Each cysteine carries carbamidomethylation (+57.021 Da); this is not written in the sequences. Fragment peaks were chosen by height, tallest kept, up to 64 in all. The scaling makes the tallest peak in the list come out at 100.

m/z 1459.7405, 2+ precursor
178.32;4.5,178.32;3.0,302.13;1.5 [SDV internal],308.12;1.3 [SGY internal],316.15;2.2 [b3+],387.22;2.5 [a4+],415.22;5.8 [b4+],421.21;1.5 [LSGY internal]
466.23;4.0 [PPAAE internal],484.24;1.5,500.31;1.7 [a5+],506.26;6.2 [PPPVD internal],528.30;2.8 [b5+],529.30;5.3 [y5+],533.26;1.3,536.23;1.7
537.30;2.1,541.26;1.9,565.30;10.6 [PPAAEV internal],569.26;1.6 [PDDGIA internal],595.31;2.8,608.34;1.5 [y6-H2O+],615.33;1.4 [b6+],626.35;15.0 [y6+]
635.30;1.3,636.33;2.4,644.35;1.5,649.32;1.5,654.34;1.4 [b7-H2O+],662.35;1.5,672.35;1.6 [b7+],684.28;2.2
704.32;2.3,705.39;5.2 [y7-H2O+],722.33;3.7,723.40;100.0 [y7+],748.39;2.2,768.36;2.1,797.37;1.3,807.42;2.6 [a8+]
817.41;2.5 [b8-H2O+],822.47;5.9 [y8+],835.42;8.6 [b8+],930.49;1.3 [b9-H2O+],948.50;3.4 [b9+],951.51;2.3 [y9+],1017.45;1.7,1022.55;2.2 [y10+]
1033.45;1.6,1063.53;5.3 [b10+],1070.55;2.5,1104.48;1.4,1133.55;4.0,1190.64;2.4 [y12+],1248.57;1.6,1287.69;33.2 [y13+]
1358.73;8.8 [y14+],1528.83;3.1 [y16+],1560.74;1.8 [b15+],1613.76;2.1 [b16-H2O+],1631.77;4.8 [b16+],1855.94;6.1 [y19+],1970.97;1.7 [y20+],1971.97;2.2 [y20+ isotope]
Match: LSDVLSGYIDPDDGIAPPAAEVPPPVDAK
Posterior probability: 99%
Modified residues: none
Matched intensity: 84%
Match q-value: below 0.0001
Precursor neutral mass: 2917.466 Da
Order not shown by the fragments: L1-D3, P11-D13, G14-I15, P18-A19, P25-K29

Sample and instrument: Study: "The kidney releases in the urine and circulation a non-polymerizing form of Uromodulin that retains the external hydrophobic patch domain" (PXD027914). Enzyme used for proteolysis: trypsin. Dissociation method: HCD.